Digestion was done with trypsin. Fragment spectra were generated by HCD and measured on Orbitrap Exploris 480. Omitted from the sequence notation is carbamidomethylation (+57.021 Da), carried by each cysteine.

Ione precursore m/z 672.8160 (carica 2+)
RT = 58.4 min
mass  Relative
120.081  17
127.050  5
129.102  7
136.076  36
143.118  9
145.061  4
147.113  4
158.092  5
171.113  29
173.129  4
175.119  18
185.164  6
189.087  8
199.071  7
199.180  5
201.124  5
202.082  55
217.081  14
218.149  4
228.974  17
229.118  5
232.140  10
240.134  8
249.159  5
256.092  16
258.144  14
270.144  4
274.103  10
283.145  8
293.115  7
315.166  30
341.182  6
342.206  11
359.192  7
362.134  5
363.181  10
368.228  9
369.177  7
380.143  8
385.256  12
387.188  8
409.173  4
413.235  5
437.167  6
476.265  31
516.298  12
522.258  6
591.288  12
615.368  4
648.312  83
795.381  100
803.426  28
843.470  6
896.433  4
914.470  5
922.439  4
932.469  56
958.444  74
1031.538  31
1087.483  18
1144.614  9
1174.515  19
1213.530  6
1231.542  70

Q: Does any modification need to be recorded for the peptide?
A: The answer is no.

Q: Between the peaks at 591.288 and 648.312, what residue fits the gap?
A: That is a gap of 57.024, so it matches glycine (G) (residue mass 57.021).

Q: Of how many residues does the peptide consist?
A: 12 residues in total.

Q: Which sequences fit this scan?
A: IGSEYFGDLMGR, very strong

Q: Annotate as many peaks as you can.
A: 175.119 is y1, 232.140 is y2, 363.181 is y3, 476.265 is y4, 591.288 is y5, 648.312 is y6, 795.381 is y7, 958.444 is y8, 1087.483 is y9, 1174.515 is y10, 1231.542 is y11, 171.113 is b2, 258.144 is b3, 387.188 is b4, 158.092 is y1-NH3, 1213.530 is y11-H2O, 240.134 is b3-H2O, 369.177 is b4-H2O, 143.118 is a2, 359.192 is a4, 127.050 is internal GS-H2O, 145.061 is internal GS, 189.087 is internal SE-CO, 199.071 is internal SE-H2O, 201.124 is internal DL-CO, 217.081 is internal SE, 229.118 is internal DL, 256.092 is internal GSE-H2O, 274.103 is internal GSE, 293.115 is internal EY, 362.134 is internal SEY-H2O, 380.143 is internal SEY, 437.167 is internal GSEY, 120.081 is F immonium, 136.076 is Y immonium